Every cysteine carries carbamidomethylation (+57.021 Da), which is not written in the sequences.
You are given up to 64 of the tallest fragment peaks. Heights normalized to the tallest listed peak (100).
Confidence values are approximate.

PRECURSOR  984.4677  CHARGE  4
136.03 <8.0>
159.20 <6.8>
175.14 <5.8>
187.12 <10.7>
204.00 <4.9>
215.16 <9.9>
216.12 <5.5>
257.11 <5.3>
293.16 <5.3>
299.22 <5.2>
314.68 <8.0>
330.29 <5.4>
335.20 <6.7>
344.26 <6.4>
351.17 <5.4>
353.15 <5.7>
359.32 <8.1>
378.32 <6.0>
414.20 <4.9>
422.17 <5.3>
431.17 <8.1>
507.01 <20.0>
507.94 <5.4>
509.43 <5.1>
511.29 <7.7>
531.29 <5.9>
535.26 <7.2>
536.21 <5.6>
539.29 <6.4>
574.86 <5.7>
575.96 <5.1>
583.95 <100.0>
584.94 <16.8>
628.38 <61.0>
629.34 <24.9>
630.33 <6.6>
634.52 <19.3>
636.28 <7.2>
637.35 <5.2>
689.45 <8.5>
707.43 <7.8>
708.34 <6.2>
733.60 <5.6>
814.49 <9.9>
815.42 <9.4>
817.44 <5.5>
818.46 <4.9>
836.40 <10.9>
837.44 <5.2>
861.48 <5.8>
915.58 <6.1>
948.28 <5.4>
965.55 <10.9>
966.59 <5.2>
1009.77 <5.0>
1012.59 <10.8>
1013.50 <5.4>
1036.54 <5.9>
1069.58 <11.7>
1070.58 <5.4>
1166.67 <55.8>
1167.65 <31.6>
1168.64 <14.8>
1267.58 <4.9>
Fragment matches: 583.95 y11++ | 628.38 y6 | 1166.67 y11 | 1167.65 y11 13C | 629.34 y6 13C | 507.01 y9++ | 634.52 y12++ | 1069.58 y10 | 965.55 b8 or y18++ | 836.40 b7 | 1012.59 y9 | 187.12 a2 | 814.49 y7 | 215.16 b2 | 689.45 b6-H2O | 359.32 y3 | 314.68 y6++ | 707.43 b6 | 636.28 b5 | 159.20 W immonium | 915.58 y8 | 378.32 b3 | 1036.54 b9 | 531.29 y5 | 175.14 y1 | 1013.50 y9 13C | 1070.58 y10 13C | 837.44 b7 13C | 1267.58 y12
Proposed sequence: TLYEEAEEANDLSQQVANLAIS[+79.9663]PTTPGPTWPGDALR
P(correct): 0.80
Other candidates: TLYEEAEEANDLS[+79.9663]QQVANLAISPTTPGPTWPGDALR - 0.20
The site of the modification is ambiguous.
Protein: Neurochondrin (NCDN, Q9UBB6); Taxon: Homo sapiens; Observed mass: 3933.842 Da

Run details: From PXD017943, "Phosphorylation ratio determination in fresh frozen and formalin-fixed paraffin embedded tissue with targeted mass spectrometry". Sample origin: Homo sapiens. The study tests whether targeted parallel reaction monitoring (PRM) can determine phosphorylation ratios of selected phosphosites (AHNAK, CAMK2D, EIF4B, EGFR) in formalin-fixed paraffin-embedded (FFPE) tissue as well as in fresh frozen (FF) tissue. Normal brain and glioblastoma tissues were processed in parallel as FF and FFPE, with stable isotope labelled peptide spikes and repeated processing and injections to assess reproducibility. Mass spectrometer used: Orbitrap Fusion Lumos. Fragment m/z values are accurate only to about 0.5.